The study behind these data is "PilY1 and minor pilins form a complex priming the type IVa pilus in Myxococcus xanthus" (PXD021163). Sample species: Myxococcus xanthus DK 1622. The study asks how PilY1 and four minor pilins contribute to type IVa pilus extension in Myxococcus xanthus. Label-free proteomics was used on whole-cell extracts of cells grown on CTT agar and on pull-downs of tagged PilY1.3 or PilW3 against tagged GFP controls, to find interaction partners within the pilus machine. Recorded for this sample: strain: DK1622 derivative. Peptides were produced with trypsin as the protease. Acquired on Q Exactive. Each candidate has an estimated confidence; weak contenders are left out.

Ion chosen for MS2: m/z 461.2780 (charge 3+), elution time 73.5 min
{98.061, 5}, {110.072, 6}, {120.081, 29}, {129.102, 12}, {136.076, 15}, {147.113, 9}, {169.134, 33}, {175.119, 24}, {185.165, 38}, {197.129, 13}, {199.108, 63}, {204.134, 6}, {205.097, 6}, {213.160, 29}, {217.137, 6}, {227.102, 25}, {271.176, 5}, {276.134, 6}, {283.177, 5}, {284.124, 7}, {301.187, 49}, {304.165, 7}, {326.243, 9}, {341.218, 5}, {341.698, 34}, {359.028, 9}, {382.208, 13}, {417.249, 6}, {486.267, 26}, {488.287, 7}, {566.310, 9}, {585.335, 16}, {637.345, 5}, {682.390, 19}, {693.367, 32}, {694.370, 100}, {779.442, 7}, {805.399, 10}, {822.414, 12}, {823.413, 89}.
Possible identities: {"IVIVFGAPVGQPGK": "secure, 99%"}
Chemical formula: C66H108N16O16 | Theoretical neutral mass: 1380.8129 Da | Precursor mass error: -0.5 ppm | Intensity explained: 39% | Backbone bonds with an ion: 8 of 13 | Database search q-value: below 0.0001 | Species: Myxococcus xanthus
Peak identities:
immonium F: 120.081
y1-H2O: 129.102
y1: 147.113
a2: 185.165
y2: 204.134
b2: 213.160
int. FGA: 276.134
y3-H2O: 283.177
y3: 301.187
int. VFG: 304.165
b3: 326.243
y7²⁺: 341.698
int. PVGQ: 382.208
int. IVFG: 417.249
y5: 486.267
y6: 585.335
y7: 682.390